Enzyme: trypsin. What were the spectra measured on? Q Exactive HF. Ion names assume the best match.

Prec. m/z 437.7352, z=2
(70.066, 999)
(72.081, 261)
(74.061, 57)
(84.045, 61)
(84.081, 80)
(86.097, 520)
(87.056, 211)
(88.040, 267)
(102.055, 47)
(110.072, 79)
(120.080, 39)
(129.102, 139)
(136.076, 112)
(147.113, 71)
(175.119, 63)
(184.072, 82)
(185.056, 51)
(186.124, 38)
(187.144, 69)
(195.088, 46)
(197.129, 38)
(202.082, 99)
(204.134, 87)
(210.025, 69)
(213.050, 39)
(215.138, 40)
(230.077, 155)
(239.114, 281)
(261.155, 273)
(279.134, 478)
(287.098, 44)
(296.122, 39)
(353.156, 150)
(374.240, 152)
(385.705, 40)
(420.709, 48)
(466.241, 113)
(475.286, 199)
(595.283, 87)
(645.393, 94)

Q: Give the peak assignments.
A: 74.061 imm T, 84.081 imm K-NH3, 86.097 imm L/I, 87.056 a1, 88.040 imm D, 129.102 y1-H2O, 147.113 y1, 186.124 y2-H2O, 202.082 a2, 204.134 y2, 213.050 b2-NH3, 230.077 b2, 261.155 y3, 287.098 b3, 374.240 y4, 475.286 y5, 645.393 y7

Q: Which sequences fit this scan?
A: NDGLTIGGK
Estimated confidence: 0.99

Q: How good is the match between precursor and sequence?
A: +0.3 ppm, based on a calculated m/z of 437.7351.

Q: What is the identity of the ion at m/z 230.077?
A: The m/z 230.077 peak is b2, meaning the first 2 residues (ND), charge 1+.